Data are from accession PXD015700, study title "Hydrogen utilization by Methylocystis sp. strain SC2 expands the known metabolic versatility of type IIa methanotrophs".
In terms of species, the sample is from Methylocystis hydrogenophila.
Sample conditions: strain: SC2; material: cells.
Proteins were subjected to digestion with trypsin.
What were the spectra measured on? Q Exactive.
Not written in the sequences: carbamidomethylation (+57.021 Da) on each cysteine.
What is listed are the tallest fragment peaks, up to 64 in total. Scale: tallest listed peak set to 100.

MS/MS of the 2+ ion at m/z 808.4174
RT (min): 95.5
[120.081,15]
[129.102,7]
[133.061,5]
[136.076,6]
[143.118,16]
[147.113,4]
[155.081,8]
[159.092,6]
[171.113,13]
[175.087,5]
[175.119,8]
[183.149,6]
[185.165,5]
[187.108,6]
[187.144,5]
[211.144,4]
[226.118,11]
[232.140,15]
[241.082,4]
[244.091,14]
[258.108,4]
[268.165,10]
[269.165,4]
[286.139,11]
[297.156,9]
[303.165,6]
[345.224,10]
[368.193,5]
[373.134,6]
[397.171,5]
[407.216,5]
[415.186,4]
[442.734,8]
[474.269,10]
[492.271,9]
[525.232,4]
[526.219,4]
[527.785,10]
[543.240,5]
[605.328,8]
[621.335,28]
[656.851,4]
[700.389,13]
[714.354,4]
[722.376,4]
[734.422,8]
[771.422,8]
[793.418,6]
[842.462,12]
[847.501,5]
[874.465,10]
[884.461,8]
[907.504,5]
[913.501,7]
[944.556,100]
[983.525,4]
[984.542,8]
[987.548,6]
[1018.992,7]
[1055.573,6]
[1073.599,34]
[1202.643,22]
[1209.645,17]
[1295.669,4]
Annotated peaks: 120.081 = imm. F, 143.118 = a2, 171.113 = b2, 175.119 = y1, 183.149 = int PL-CO, 211.144 = int PL, 232.140 = y2, 244.091 = int DQ, 258.108 = int QE, 286.139 = b3, 345.224 = y3, 373.134 = int DQE, 397.171 = b4-NH3, 474.269 = y4, 525.232 = b5-H2O, 526.219 = b5-NH3, 543.240 = b5, 621.335 = y5, 656.851 = y11-H2O++, 734.422 = y6, 847.501 = y7, 944.556 = y8, 1073.599 = y9, 1202.643 = y10
Peptide call: GLDQEEPLIFEIGR 65%; or GLDQEEPLLFEIGR 35%
These differ only by I and L, which have the same mass.
Measured neutral mass: 1614.820 Da